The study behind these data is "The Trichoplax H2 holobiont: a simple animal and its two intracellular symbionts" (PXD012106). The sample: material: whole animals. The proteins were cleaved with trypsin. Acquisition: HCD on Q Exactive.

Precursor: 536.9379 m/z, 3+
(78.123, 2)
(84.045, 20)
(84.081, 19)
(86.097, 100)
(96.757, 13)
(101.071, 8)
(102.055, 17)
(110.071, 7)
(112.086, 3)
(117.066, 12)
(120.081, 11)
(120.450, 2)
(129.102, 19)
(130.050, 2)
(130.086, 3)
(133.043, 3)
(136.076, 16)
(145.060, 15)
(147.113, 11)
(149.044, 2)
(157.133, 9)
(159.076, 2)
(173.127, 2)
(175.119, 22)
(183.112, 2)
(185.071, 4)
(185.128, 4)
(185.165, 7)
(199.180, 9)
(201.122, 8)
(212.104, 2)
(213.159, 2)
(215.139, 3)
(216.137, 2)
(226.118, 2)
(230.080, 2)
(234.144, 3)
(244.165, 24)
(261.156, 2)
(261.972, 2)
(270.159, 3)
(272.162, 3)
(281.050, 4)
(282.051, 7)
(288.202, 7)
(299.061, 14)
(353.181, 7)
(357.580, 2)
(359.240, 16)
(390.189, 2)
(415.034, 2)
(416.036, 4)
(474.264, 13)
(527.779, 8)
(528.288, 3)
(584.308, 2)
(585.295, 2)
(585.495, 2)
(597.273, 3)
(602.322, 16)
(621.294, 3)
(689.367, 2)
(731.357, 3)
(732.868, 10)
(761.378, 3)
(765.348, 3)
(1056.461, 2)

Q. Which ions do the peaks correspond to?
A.
175.119 y1+
288.202 y2+
359.240 y3+
474.264 y4+
602.322 y5+
731.357 y6+
689.367 y11++
732.868 y12++
761.378 y13++
145.060 b2+
765.348 b7+
584.308 y5-H2O+
585.295 y5-NH3+
117.066 a2+
157.133 int(AI-CO)
185.128 int(AI)
84.045 imm(E-H2O)
86.097 imm(L/I)
101.071 imm(Q)
102.055 imm(E)
112.086 imm(R-NH3)
136.076 imm(Y)

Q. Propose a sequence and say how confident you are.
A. {"SGSYRVDLEQDAIR": "99%"}